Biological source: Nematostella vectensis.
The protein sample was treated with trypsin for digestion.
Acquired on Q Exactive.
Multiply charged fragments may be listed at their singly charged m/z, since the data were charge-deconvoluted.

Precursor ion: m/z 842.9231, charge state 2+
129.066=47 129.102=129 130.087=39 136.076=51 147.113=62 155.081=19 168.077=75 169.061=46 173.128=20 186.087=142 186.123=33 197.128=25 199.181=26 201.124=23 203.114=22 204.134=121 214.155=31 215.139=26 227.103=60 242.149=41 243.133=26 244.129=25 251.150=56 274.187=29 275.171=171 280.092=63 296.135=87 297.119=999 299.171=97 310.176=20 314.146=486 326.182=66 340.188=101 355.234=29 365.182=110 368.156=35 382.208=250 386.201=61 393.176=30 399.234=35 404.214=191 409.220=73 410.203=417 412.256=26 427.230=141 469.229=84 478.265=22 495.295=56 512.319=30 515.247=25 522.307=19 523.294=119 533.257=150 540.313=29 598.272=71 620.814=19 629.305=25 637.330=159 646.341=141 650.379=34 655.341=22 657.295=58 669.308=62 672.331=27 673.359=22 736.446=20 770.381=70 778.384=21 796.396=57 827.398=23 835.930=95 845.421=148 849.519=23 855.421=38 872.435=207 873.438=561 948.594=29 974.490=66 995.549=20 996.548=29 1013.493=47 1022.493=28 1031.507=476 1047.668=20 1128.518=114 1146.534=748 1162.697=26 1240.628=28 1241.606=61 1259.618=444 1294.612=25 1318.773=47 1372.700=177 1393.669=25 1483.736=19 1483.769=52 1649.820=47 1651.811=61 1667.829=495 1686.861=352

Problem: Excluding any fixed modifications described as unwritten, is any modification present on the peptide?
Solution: The answer is no.

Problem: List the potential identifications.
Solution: QGQLLDGTPELEEAGK
Match probability: 99%
Not ruled out: none in contention

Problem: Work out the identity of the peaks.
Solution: internal AG (129.07) | y1-H2O (129.10) | y1-NH3 (130.09) | y1 (147.11) | b2-H2O (168.08) | b2-NH3 (169.06) | b2 (186.09) | y2-H2O (186.12) | y2 (204.13) | internal QL-CO (214.16) | internal EL-CO (215.14) | internal PE (227.10) | internal QL (242.15) | internal EL (243.13) | y3 (275.17) | b3-H2O (296.14) | b3-NH3 (297.12) | internal GQL (299.17) | b3 (314.15) | internal PEL (340.19) | internal QLL (355.23) | y4-H2O (386.20) | a4 (399.23) | y4 (404.21) | b4-H2O (409.22) | b4-NH3 (410.20) | internal GQLL (412.26) | b4 (427.23) | internal PELE (469.23) | a5 (512.32) | y5-H2O (515.25) | b5-H2O (522.31) | y5 (533.26) | b5 (540.31) | internal PELEE (598.27) | b6-H2O (637.33) | y6 (646.34) | b6 (655.34) | internal PELEEA (669.31) | y15-NH3++ (770.38) | y8 (872.44)

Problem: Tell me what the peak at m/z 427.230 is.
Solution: m/z: 427.230 | Ion: b4 | Description: the first 4 residues (QGQL), charge 1+